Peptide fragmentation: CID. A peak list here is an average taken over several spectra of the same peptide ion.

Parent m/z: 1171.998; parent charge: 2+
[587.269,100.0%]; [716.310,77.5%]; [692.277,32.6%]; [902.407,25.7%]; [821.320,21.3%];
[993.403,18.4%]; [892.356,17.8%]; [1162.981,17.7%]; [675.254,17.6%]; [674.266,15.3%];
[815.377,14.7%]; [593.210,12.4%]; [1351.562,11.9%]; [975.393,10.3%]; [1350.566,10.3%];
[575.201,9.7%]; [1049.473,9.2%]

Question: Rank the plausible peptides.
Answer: EYEGNVEATGEDFSVEPADER (confidence 0.99)

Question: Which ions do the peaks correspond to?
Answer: 575.20: b5-H2O | 587.27: y5 | 593.21: b5 | 674.27: b6-H2O | 675.25: b6-NH3 | 692.28: b6 | 716.31: y6 | 815.38: y7 | 821.32: b7 | 892.36: b8 | 902.41: y8 | 975.39: b9-H2O | 993.40: b9 | 1049.47: y9 | 1162.98: precursor-H2O²⁺ | 1350.57: y12 | 1351.56: y12+i

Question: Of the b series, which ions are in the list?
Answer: b5, b6, b7, b8 and b9.

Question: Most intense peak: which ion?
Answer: The ion observed at m/z 587.269 is y5. It represents the last 5 residues (PADER), charge 1+.

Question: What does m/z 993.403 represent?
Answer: Ion b9 is the peak at m/z 993.403: the first 9 residues (EYEGNVEAT), charge 1+.

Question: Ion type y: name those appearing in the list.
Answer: y5, y6, y7, y8, y9 and y12.